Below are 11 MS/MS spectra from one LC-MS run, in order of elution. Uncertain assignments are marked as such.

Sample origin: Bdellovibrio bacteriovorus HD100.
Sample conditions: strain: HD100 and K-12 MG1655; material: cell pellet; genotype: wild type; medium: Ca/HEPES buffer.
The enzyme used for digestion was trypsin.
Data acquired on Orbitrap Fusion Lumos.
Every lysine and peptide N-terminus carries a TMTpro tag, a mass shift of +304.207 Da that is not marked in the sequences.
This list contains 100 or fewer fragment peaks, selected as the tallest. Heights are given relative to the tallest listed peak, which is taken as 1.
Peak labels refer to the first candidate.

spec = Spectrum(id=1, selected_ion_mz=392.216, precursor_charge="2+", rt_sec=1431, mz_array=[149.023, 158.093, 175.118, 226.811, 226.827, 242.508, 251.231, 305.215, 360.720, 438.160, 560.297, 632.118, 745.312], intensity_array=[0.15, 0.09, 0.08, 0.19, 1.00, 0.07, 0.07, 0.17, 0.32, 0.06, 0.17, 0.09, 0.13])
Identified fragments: nothing assigned
Best candidate: no confident match

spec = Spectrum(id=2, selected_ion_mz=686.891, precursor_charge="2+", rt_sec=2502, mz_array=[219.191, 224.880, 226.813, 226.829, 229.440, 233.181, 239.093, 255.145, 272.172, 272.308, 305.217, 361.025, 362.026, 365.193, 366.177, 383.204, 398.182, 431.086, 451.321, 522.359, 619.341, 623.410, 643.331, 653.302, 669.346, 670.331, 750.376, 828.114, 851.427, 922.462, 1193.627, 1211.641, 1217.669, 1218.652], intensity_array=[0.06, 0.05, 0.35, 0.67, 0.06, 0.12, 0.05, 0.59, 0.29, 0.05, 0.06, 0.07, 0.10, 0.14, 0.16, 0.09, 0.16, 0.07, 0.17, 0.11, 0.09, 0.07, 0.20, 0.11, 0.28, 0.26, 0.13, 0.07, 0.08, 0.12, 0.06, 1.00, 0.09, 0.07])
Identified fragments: y1+ at 451.321 | y2+ at 522.359 | y3+ at 623.410 | b4+ at 619.341 | b5+ at 750.376 | b6+ at 851.427 | b7+ at 922.462 | whole tag at 305.217
Best candidate: GAGEMTAK
ID confidence: 0.75

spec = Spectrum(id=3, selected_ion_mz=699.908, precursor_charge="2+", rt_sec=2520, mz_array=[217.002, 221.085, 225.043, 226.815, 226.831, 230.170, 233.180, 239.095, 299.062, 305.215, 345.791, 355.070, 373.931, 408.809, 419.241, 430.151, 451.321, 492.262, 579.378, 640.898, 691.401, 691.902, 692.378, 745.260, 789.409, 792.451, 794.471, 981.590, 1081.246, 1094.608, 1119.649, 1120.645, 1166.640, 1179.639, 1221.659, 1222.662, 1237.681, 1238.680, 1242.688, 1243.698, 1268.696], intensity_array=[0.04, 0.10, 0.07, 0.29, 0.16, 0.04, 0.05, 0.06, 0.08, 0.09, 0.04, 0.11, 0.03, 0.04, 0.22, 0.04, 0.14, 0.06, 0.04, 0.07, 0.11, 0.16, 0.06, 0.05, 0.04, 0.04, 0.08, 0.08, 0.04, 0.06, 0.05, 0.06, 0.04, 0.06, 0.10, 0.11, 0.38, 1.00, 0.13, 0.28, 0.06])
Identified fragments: nothing assigned
Best candidate: no reliable match

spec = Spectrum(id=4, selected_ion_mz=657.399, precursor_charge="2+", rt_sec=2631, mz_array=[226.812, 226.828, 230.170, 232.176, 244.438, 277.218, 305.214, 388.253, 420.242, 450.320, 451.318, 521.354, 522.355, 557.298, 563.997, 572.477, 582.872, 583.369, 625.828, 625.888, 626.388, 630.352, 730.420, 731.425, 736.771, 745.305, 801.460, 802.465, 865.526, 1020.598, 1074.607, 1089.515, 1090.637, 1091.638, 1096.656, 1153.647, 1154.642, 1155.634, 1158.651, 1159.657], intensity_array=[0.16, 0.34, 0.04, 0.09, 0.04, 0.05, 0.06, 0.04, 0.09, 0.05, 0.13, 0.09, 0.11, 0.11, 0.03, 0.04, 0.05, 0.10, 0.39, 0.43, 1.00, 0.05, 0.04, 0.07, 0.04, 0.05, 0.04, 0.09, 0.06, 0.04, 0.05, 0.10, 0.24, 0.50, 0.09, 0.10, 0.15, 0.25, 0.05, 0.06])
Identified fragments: nothing assigned
Best candidate: no confident match

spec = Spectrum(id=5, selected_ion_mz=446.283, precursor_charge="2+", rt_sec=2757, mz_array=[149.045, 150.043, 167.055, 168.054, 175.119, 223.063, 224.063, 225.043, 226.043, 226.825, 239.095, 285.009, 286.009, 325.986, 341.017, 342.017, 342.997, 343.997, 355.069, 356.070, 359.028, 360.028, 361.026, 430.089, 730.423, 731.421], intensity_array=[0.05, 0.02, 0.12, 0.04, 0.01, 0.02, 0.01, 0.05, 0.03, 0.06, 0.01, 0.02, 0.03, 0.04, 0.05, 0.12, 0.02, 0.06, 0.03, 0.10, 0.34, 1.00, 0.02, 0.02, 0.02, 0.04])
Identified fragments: nothing assigned
Best candidate: unassigned

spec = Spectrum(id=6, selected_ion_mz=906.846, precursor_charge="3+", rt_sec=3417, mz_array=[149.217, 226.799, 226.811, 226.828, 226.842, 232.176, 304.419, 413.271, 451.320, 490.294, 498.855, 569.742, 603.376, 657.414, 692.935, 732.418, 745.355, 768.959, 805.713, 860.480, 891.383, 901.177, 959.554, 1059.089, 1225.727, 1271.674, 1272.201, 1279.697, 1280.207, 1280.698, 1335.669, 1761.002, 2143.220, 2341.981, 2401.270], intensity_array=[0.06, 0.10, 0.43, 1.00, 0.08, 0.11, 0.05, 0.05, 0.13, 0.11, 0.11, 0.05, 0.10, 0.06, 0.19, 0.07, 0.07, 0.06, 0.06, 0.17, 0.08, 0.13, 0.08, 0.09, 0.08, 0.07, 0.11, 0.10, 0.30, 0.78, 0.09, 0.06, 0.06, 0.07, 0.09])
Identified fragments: nothing assigned
Best candidate: not identified

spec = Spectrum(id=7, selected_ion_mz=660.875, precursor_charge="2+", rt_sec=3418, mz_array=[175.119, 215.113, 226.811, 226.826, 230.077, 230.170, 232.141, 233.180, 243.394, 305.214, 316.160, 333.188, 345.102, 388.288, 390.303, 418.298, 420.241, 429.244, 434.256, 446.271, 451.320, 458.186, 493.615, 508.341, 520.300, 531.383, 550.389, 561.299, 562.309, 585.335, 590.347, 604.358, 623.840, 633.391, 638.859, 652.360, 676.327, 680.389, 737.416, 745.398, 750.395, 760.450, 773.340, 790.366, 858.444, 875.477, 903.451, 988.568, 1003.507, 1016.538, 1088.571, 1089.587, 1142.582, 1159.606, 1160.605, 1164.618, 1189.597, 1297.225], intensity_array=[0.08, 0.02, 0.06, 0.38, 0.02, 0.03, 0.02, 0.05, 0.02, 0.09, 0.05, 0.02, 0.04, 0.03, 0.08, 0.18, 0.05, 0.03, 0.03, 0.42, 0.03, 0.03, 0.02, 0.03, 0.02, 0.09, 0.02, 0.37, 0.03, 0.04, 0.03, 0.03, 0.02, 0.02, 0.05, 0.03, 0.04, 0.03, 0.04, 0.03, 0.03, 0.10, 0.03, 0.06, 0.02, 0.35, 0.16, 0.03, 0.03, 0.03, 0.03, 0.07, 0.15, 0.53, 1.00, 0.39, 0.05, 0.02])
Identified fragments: y1+ at 175.119 | y2+ at 232.141 | y3+ at 333.188 | y9+ at 903.451 | b1+ at 418.298 | b7+ at 988.568 | y2-NH3+ at 215.113 | y3-NH3+ at 316.160 | a1+ at 390.303 | p-NH3++ at 652.360 | whole tag at 305.214
Best candidate: ITGVTDPTGR
ID confidence: 0.65

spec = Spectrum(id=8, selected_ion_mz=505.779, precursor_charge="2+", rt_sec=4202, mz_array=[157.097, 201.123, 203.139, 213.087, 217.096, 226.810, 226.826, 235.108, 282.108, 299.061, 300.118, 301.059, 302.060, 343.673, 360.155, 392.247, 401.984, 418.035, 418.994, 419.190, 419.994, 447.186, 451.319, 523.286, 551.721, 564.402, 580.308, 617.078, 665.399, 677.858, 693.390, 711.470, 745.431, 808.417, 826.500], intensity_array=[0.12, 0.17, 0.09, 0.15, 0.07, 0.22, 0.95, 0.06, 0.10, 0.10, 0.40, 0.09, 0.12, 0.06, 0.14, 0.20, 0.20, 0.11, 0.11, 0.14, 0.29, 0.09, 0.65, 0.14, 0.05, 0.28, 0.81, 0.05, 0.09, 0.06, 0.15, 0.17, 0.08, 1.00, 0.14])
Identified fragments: y2+ at 203.139 | b1+ at 392.247 | b2+ at 523.286 | b3+ at 580.308 | b4+ at 693.390 | b5+ at 808.417 | a4+ at 665.399
Best candidate: SMGIDIA
ID confidence: 0.60

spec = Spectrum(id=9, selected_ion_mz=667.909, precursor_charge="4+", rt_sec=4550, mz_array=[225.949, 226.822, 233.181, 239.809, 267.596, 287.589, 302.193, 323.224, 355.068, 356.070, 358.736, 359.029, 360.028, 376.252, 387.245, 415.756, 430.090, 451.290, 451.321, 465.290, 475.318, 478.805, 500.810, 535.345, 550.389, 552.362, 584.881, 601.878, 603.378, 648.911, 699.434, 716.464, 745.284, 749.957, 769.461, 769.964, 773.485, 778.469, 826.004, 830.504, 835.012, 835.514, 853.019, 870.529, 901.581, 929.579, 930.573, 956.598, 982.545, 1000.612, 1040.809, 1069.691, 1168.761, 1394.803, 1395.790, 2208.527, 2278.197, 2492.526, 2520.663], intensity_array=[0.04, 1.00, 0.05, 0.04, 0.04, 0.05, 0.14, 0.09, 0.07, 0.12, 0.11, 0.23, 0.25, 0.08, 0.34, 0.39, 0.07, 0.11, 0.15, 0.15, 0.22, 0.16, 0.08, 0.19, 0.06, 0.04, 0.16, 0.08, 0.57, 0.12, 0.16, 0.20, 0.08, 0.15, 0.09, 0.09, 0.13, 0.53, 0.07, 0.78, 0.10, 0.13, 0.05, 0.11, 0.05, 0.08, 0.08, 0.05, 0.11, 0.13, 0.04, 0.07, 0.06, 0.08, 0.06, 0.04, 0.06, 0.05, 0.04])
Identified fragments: nothing assigned
Best candidate: no confident match

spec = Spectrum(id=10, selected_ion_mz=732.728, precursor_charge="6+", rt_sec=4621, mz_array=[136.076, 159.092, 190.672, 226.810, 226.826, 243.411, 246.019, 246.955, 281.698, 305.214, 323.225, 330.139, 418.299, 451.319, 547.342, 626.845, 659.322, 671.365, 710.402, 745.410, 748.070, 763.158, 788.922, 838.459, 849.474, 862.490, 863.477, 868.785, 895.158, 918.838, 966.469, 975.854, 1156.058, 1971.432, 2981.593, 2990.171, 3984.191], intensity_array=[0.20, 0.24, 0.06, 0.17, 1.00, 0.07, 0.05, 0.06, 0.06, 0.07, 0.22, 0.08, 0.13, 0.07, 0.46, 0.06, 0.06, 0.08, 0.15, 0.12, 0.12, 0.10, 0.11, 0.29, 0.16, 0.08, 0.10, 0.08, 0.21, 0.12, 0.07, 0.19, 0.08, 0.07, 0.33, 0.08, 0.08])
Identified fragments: nothing assigned
Best candidate: unknown

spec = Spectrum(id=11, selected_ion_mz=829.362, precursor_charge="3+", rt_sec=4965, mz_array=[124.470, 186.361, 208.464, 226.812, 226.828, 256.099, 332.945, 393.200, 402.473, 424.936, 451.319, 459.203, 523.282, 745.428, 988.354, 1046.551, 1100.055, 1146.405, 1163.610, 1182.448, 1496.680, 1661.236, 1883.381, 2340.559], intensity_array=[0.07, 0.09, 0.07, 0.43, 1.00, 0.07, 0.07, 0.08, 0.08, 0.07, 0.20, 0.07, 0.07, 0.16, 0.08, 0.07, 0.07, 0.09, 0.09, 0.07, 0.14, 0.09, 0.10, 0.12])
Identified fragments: nothing assigned
Best candidate: none found